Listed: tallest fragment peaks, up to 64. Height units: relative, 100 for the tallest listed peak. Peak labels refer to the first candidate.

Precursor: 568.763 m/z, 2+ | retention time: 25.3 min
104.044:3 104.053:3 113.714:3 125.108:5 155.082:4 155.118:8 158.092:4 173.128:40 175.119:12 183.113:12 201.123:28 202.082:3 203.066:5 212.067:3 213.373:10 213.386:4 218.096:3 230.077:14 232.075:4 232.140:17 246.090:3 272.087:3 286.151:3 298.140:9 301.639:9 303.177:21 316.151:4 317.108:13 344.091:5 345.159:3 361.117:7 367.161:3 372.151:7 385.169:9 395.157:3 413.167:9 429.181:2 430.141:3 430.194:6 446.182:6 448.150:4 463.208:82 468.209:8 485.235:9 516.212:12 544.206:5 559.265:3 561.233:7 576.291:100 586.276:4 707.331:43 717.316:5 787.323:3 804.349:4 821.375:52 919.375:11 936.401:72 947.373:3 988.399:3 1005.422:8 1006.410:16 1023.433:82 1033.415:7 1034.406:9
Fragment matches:
175.119  y1+
232.140  y2+
303.177  y3+
463.208  y4+
576.291  y5+
707.331  y6+
821.375  y7+
936.401  y8+
1023.433  y9+
201.123  b2+
316.151  b3+
430.194  b4+
561.233  b5+
158.092  y1-NH3+
286.151  y3-NH3+
446.182  y4-NH3+
559.265  y5-NH3+
804.349  y7-NH3+
919.375  y8-NH3+
1005.422  y9-H2O+
1006.410  y9-NH3+
183.113  b2-H2O+
298.140  b3-H2O+
413.167  b4-NH3+
544.206  b5-NH3+
173.128  a2+
202.082  DN-CO internal
203.066  SD internal
218.096  NM-CO internal
230.077  DN internal
232.075  C[Carbamidomethyl]A internal
246.090  NM internal
317.108  SDN internal
345.159  LC[Carbamidomethyl]A internal
361.117  DNM internal
448.150  SDNM internal
104.053  immonium M
Possible sequences:
1) LSDNMLC[Carbamidomethyl]AGR (very high, 99%)
PTMs: carbamidomethylation on C7
Molecular formula: C44H77N15O16S2
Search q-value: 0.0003
Order not shown by the fragments: none

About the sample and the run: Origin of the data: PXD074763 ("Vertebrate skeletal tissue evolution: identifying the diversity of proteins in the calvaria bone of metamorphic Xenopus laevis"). The sample derives from Xenopus laevis. Experimental condition: material: calvaria bone (frontoparietal); time: stage NF60 (metamorphic tadpole). Proteins were subjected to digestion with trypsin. Spectra were recorded on Q Exactive HF-X using HCD fragmentation.